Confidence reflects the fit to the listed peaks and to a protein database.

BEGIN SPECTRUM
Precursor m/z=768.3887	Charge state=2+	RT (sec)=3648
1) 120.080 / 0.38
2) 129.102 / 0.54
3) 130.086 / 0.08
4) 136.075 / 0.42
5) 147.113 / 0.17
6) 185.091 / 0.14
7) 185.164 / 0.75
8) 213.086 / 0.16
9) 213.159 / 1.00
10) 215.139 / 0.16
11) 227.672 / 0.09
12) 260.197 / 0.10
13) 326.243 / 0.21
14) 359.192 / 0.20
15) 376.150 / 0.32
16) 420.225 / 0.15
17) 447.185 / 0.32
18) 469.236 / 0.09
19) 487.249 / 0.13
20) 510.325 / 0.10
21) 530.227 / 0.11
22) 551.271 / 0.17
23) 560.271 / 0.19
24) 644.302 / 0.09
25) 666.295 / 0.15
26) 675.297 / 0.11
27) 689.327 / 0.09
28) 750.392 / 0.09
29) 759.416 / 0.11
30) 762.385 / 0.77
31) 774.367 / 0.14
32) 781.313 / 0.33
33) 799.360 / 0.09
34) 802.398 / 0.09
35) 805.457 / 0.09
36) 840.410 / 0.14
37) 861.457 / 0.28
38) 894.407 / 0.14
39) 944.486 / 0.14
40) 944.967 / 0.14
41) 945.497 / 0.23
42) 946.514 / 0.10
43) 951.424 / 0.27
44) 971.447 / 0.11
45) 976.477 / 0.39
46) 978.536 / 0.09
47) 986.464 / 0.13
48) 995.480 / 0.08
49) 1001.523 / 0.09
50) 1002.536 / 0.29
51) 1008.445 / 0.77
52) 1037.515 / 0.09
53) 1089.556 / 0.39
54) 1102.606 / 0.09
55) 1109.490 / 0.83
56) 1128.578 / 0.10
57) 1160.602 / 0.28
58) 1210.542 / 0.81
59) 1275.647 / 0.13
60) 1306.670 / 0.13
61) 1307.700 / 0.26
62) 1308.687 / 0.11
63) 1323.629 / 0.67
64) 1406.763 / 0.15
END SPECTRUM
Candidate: VILTTGGIDDMC(+57.02)LK, confident, 99%
Modified residues: carbamidomethylation on C12 | Formula: C65H114N16O22S2 | Precursor error: -6.9 ppm | Cleavages seen: 12 of 13 | Protein match: T-complex protein 1 subunit alpha (TCP1, P17987) | Protein's organism: Homo sapiens | Termini: one end was not made by the enzyme | Stretches of unproven order: V1-I2
Peak identities:
mz,ion
129.102,y1-H2O
130.086,y1-NH3
147.113,y1
185.164,a2
213.159,b2
215.139,internal-LT
260.197,y2
326.243,b3
420.225,y3
510.325,b5-H2O
551.271,y4
666.295,y5
781.313,y6
894.407,y7
951.424,y8
1008.445,y9
1109.490,y10
1210.542,y11
1323.629,y12

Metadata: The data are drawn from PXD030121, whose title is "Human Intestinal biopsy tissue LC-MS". The sample under study is from Homo sapiens. Recorded for this sample: material: colon biopsy tissue; clinical group: severe ulcerative colitis; treatment: none (no infliximab history). The enzyme used for digestion was trypsin. Acquired on Orbitrap Exploris 480 with HCD.